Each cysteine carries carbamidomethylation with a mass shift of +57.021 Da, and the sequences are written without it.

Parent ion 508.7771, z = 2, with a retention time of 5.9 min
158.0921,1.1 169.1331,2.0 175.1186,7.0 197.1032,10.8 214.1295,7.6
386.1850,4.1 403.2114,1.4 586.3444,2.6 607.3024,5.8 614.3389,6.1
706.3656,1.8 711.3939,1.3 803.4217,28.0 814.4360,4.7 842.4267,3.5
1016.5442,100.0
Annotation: y1+ 175.1186; y3+ 403.2114; y5+ 607.3024; y6+ 706.3656; y7+ 803.4217; b2+ 214.1295; b6+ 614.3389; b7+ 711.3939; b8+ 842.4267; y1-NH3+ 158.0921; y3-NH3+ 386.1850; b2-NH3+ 197.1032; a6+ 586.3444; a8+ 814.4360; precursor+ 1016.5442
Candidates, best first:
1. GRPVGFPMR, firm
PTMs: none; Molecular formula: C45H73N15O10S; Theoretical neutral mass: 1015.5386 Da; Share of listed intensity explained: 99%; Neutral mass: 1015.540 Da

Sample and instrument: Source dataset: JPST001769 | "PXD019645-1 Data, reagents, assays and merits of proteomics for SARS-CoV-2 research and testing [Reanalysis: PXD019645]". Proteins were cut into peptides with trypsin. Instrument | Orbitrap Fusion Lumos.